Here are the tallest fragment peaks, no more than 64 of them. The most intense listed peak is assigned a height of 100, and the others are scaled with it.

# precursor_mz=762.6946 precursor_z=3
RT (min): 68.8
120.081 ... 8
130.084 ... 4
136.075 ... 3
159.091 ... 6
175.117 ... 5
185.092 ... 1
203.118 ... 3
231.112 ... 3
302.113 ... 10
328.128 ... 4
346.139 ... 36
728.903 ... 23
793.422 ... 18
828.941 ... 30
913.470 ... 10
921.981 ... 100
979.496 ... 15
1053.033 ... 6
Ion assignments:
175.117,y1 +R
728.903,y12++
793.422,y13++ +E
828.941,y14++ +A
921.981,y15++ +W
979.496,y16++ +D
1053.033,y17++ +F
913.470,y15-NH3++
231.112,b2-H3PO4
346.139,b3-H3PO4
302.113,internal DW
120.081,imm. F
159.091,imm. W
Top candidate: T[Phospho]FDWAEFRPIQQALAQER
Probability correct: 90%
Molecular formula: C100H149N28O32P
Precursor error: -0.5 ppm
Intensity explained: 95%
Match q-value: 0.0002
Protein: Myosin phosphatase Rho-interacting protein (MPRIP, Q6WCQ1)
Protein positions: 542-559
Taxon: Homo sapiens
Precursor neutral mass: 2285.062 Da
Stretches of unproven order: F7-E17

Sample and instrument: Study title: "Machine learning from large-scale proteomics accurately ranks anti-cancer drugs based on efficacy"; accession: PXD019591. The sample originates from Homo sapiens. Recorded for this sample: material: cancer cell line. Protease used: trypsin. Which instrument? Q Exactive Plus.